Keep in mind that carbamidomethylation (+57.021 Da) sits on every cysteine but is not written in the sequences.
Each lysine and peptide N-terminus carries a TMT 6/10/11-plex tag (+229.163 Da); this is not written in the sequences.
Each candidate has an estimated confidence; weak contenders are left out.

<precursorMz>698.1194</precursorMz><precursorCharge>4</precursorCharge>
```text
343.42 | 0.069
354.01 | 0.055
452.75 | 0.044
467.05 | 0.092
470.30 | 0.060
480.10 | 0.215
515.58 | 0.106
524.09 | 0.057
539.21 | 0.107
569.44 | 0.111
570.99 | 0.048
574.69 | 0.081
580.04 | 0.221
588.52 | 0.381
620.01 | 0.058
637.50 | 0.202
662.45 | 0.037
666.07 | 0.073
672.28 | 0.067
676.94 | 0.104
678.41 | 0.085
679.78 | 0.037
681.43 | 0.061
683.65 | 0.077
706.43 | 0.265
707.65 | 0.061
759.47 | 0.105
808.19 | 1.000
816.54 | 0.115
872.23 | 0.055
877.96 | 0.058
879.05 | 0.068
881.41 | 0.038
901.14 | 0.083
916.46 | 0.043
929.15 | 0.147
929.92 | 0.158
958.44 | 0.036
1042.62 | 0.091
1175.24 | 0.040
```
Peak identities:
- y5++, 480.10
- y6++, 515.58
- y7++, 580.04
- y11++, 808.19
- y11+++, 539.21
- y13++, 901.14
- y14++, 929.92
- y16++, 1042.62
- b1, 343.42
- b3, 569.44
- b4, 706.43
- b4++, 354.01
- b6++, 467.05
- b8++, 524.09
- b9++, 588.52
- b15++, 916.46
- a4, 678.41
- b13++ or y19+++, 816.54
Peptide: LPEHPEGGEPEDDEAPAKGK (almost certain)
Mods: only the fixed ones; Molecular formula: C113[13C]12H196N27[15N]3O41; Monoisotopic mass: 2788.4488 Da; Share of listed intensity explained: 68%; Backbone bonds with an ion: 10 of 19; Organism: Homo sapiens; Neutral mass: 2788.448 Da

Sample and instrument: Sample species: Homo sapiens. Sample conditions: run type: fraction series; material: hiPSC-derived pancreatic endocrine cells and adult pancreatic islets (mixed in TMT pool); extract: basic pH reversed-phase peptide fraction. Proteolysis was carried out with trypsin. Spectra were acquired by CID fragmentation; the instrument was Orbitrap Fusion. Expect fragment mass errors of up to 0.5 m/z.